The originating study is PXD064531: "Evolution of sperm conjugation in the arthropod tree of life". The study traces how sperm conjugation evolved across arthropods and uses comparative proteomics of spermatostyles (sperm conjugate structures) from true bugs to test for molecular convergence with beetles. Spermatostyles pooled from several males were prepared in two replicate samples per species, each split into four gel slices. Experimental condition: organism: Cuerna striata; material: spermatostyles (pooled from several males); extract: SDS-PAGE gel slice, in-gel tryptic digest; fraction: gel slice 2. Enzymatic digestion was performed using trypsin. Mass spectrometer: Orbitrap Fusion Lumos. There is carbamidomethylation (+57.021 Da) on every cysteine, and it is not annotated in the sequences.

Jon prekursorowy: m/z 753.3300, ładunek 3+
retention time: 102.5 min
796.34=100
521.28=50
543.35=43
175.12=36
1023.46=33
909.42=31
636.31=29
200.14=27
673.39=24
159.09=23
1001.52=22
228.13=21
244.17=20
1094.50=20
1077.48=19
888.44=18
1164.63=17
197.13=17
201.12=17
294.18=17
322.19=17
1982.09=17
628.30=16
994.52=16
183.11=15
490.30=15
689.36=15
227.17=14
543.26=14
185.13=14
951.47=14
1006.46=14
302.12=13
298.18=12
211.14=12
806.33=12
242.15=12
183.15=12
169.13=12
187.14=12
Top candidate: WDVNINDCFANICDAQFR (0.99)
Mods: only the fixed ones; Chemical formula: C97H140N28O31S2; Calculated mass: 2256.9681 Da; Intensity explained: 50%; Bonds covered: 10 of 17; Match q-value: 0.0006; Source protein: Uncharacterized protein (g.22145, A0A1B6GCI3)
Labelled peaks:
y1	175.12
y2	322.19
y4	521.28
y5	636.31
y6	796.34
y7	909.42
y8	1023.46
y9	1094.50
b2	302.12
b5	628.30
y9-NH3	1077.48
int(NI-CO)	200.14
int(NI)	228.13
W immonium	159.09